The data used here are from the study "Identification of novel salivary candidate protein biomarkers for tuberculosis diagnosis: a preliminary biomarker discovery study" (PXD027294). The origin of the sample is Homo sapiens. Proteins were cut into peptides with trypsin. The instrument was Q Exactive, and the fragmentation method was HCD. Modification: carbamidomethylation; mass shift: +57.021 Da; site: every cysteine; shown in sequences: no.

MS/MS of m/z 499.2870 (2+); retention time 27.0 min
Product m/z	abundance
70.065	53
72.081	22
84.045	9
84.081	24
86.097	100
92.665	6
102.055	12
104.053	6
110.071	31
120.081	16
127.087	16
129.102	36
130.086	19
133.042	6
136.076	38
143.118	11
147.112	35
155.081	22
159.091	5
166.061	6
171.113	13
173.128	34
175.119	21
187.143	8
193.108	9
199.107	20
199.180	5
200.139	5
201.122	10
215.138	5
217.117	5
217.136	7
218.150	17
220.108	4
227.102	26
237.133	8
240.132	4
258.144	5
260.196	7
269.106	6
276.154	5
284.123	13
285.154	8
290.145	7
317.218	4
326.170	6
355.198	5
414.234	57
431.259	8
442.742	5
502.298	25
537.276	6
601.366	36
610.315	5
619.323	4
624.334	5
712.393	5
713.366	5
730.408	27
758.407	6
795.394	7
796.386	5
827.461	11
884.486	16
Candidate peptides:
- LGPEVANVAK | almost certain, 99%
PTMs: none
Theoretical neutral mass: 996.5604 Da
Precursor mass error: -0.9 ppm
Explained intensity: 70%
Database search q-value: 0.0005
Residues whose order the peaks leave open: none
Fragment annotation: y(1)+ (147.112) | y(2)+ (218.150) | y(3)+ (317.218) | y(4)+ (431.259) | y(5)+ (502.298) | y(6)+ (601.366) | y(7)+ (730.408) | y(8)+ (827.461) | y(8)++ (414.234) | y(9)+ (884.486) | y(9)++ (442.742) | b(2)+ (171.113) | y(1)-H2O+ (129.102) | y(1)-NH3+ (130.086) | y(2)-H2O+ (200.139) | y(2)-NH3+ (201.122) | y(7)-H2O+ (712.393) | a(2)+ (143.118) | int(GP-CO) (127.087) | int(GP) (155.081) | int(PE-CO) (199.107) | int(PE) (227.102) | int(GPE) (284.123) | int(VAN) (285.154) | int(PEV) (326.170) | int(PEVANV) (610.315) | imm P (70.065) | imm V (72.081) | imm E-H2O (84.045) | imm K-NH3 (84.081) | imm L/I (86.097) | imm E (102.055)